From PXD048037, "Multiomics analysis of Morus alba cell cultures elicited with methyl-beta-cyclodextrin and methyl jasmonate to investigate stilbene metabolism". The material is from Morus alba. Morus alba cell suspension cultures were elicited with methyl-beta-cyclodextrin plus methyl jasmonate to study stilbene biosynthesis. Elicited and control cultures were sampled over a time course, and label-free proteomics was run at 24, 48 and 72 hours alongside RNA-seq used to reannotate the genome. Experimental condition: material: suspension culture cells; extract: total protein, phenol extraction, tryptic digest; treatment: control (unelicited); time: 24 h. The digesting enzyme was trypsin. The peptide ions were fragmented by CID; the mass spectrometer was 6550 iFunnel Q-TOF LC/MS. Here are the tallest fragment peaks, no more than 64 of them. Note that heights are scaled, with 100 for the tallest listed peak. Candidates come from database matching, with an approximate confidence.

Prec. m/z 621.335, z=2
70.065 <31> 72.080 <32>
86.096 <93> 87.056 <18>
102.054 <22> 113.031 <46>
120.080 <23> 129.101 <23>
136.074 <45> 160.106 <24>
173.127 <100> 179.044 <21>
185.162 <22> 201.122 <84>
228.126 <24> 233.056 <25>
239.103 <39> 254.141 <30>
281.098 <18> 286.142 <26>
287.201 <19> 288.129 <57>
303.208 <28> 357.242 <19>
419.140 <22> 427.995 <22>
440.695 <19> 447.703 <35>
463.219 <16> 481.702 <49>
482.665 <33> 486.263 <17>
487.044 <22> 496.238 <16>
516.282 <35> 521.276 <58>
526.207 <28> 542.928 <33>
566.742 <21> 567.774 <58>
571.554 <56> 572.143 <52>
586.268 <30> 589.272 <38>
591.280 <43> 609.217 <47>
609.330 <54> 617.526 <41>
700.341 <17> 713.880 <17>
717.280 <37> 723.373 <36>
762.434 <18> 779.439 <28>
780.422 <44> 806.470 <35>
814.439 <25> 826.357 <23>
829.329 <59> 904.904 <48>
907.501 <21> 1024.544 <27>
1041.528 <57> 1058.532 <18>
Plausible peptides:
- SIFDFESIRK, 0.90
Molecular formula: C57H88N14O17
Share of listed intensity explained: 26%
Bonds covered: 4 of 9
Neutral mass: 1240.655 Da
Residues whose order the peaks leave open: S1-I2, F3-D4, F5-S7, R9-K10
Annotation:
imm. L/I: 86.096
imm. E: 102.054
imm. F: 120.080
y1-H2O: 129.101
a2: 173.127
b2: 201.122
y2: 303.208
b4: 463.219
int. ESIR: 486.263
y8 2+: 521.276
y6: 779.439
b7: 826.357
y8: 1041.528